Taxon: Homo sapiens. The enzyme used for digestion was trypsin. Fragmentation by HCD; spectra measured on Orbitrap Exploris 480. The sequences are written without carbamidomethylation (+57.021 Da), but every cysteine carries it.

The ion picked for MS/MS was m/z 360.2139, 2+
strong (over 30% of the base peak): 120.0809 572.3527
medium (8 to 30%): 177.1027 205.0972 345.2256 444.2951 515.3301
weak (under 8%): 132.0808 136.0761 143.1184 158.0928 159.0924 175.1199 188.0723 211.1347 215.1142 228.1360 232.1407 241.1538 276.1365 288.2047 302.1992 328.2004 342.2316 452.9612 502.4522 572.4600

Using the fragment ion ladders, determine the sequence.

For the precursor at m/z 360.2139 in charge state 2+, the neutral mass is 718.413 Da.

Start at 19.018 (water plus a proton) and follow the y series from the C-terminus:
y1 175.1199: +156.1021 = R
y2 232.1407: +57.0208 = G
y3 345.2256: +113.0849 = L/I
y4 444.2951: +99.0695 = V
y5 515.3301: +71.0350 = A
y6 572.3527: +57.0226 = G
Subtract the last y ion from the whole peptide (MH+): 147.07 = F

In the b series, reading runs from the N-terminus and begins at a proton (1.007):
b2 205.0972: +204.0899 = a gap that could be F + G
b3 276.1365: +71.0393 = A

The peptide assignment is FGAVIGR, for which the calculated mass is 718.413 Da. The ladders do not distinguish L from I.

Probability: 99%
Peak annotations:
175.1199	y1
232.1407	y2
345.2256	y3
444.2951	y4
515.3301	y5
572.3527	y6
205.0972	b2
276.1365	b3
158.0928	y1-NH3
215.1142	y2-NH3
328.2004	y3-NH3
177.1027	a2
228.1360	int GAV
120.0809	imm(F)